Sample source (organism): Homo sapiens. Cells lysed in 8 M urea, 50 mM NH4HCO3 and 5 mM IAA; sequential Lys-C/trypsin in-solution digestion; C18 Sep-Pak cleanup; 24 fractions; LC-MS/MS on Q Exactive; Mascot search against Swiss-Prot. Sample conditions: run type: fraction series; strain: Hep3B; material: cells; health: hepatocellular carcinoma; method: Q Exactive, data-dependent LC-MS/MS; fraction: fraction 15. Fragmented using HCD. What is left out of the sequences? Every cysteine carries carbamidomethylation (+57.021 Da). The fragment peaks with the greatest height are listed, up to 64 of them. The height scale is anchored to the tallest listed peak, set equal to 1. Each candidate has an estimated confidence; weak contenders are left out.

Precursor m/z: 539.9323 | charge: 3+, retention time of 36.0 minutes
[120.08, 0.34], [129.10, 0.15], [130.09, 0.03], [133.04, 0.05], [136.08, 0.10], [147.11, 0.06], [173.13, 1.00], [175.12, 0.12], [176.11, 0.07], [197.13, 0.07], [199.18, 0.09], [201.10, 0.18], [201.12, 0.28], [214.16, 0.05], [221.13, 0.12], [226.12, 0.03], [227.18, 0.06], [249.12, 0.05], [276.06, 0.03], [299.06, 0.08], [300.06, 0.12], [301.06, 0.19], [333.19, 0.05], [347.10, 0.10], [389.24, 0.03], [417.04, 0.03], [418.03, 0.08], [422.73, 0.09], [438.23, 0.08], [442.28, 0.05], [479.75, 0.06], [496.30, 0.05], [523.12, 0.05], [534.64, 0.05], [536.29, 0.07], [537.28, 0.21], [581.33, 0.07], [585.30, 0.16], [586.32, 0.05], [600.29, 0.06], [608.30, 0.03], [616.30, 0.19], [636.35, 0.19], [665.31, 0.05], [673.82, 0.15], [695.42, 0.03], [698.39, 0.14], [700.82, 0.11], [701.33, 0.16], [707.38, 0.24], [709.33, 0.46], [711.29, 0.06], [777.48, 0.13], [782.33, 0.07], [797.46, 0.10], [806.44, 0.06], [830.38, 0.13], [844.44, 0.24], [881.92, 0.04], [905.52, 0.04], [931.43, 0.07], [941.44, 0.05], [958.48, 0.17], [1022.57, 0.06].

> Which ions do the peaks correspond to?
ion	m/z
a2+	173.13
y13++	709.33
immonium F	120.08
b2+	201.12
y7+	707.38
y8+	844.44
y5+	537.28
y11++	616.30
y6+	636.35
y9+	958.48
y12++	673.82
y1+	175.12
y13-NH3++	700.82
int(ADC)	347.10
y8++	422.73
y10++	536.29
y9++	479.75
y12-NH3++	665.31
immonium C(cam)	133.04
y3+	333.19
int(DC)	276.06

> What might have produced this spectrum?
SLADCLNHAVGFASR
P(correct): 0.99
Competing matches: -

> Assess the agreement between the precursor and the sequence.
By calculation the m/z is 539.9316, which means an error of +1.3 ppm.